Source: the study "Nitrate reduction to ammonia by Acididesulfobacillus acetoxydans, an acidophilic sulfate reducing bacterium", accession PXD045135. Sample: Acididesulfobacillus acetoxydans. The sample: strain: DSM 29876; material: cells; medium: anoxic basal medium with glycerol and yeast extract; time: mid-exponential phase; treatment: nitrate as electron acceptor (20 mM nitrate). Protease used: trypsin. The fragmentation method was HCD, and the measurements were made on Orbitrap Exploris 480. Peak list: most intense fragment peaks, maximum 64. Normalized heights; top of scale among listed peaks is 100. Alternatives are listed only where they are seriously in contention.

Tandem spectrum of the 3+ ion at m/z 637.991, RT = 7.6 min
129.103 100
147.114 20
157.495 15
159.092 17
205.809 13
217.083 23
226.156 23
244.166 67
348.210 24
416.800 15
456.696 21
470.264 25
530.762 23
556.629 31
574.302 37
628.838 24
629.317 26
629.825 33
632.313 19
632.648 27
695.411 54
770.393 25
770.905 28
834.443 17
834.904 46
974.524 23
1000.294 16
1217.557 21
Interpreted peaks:
147.114,y1+
244.166,y2+
470.264,y4+
695.411,y6+
348.210,y6++
770.393,y13++
834.443,y14++
556.629,y14+++
1217.557,b10+
834.904,b14++
129.103,y1-H2O+
226.156,y2-H2O+
217.083,a2+
632.313,parent-NH3+++
159.092,immonium W
632.648,parent-NH3+++ isotope
Top hit: DEKGKDQTWEPKPEPK
Match probability: 90%
Modifications: none
Elemental formula: C84H130N22O29
Calculated mass: 1910.9374 Da
Matched intensity: 66%
Bonds covered: 6 of 15
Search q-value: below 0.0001
From protein: CRISPR-associated protein Csh2 (DEACI_0126, A0A8S0XCT7)
Location: 124-139
Taxon: Acididesulfobacillus acetoxydans
Observed mass: 1910.951 Da
Order taken from the database: D1-E2, G4-E10, P11-K12, P13-E14